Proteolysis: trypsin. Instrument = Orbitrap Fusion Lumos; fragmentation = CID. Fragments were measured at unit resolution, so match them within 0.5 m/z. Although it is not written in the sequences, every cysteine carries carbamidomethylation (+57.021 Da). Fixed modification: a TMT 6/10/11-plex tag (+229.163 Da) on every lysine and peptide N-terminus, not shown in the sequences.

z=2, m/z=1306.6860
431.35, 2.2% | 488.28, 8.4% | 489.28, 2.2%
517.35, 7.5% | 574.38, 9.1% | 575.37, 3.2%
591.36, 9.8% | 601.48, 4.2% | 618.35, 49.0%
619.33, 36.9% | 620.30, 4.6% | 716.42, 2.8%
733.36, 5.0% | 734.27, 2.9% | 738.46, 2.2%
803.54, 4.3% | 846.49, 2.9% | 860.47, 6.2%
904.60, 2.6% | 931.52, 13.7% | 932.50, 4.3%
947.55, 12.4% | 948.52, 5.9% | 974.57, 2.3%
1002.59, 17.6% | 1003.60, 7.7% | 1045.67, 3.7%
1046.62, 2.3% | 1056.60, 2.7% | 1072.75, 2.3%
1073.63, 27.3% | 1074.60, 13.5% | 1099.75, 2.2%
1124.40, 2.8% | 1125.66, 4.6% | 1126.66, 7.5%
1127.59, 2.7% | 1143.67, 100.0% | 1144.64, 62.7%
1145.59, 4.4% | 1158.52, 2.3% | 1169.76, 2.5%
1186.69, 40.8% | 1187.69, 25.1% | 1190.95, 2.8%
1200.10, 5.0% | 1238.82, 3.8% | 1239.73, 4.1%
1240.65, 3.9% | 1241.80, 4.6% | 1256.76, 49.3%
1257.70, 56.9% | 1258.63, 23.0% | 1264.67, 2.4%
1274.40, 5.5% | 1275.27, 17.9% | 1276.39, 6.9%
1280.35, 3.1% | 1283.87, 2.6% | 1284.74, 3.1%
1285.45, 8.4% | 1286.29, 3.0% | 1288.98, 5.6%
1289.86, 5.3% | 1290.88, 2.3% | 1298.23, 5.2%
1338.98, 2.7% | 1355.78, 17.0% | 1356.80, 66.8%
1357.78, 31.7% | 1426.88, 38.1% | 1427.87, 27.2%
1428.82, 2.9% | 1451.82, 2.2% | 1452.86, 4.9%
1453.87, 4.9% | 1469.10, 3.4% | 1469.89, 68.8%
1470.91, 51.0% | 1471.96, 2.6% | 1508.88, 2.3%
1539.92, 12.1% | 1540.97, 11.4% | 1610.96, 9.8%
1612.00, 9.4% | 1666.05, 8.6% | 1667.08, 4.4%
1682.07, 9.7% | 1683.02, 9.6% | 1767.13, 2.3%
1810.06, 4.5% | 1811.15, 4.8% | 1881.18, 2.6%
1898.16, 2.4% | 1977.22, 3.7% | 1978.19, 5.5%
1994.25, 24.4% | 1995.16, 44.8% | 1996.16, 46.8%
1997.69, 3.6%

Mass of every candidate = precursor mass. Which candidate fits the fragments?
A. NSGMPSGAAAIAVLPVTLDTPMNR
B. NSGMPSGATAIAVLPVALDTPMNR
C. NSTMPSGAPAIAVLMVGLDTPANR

A
How many b and y ions match? 31 for A, 17 for B and 13 for C.

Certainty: near certain, 99%
Ions assigned: 431.35 (b2+), 488.28 (b3+), 489.28 (b3+ iso1), 517.35 (y4+), 591.36 (a4+), 618.35 (y5+), 733.36 (y6+), 734.27 (y6+ iso1), 803.54 (b6+), 846.49 (y7+), 860.47 (b7+), 931.52 (b8+), 932.50 (b8+ iso1), 947.55 (y8+), 948.52 (y8+ iso1), 974.57 (a9+), 1002.59 (b9+), 1003.60 (b9+ iso1), 1045.67 (a10+), 1046.62 (y9+), 1056.60 (b10-NH3+), 1073.63 (b10+), 1074.60 (b10+ iso1), 1125.66 (y10-H2O+), 1126.66 (y10-NH3+), 1127.59 (y10-NH3+ iso1), 1143.67 (y10+), 1144.64 (y10+ iso1), 1169.76 (b11-NH3+), 1186.69 (b11+), 1187.69 (b11+ iso1), 1238.82 (y11-H2O+), 1256.76 (y11+), 1257.70 (b12+), 1258.63 (b12+ iso1), 1355.78 (y12+), 1356.80 (b13+), 1357.78 (b13+ iso1), 1426.88 (y13+), 1427.87 (y13+ iso1), 1451.82 (b14-H2O+), 1452.86 (b14-NH3+), 1453.87 (b14-NH3+ iso1), 1469.89 (b14+), 1470.91 (b14+ iso1), 1539.92 (y14+), 1540.97 (y14+ iso1), 1610.96 (y15+), 1612.00 (y15+ iso1), 1666.05 (b16+), 1667.08 (b16+ iso1), 1682.07 (y16+), 1683.02 (y16+ iso1), 1767.13 (b17+), 1810.06 (y18+), 1811.15 (y18+ iso1), 1978.19 (b19-NH3+), 1994.25 (y20+), 1995.16 (b19+), 1996.16 (b19+ iso1)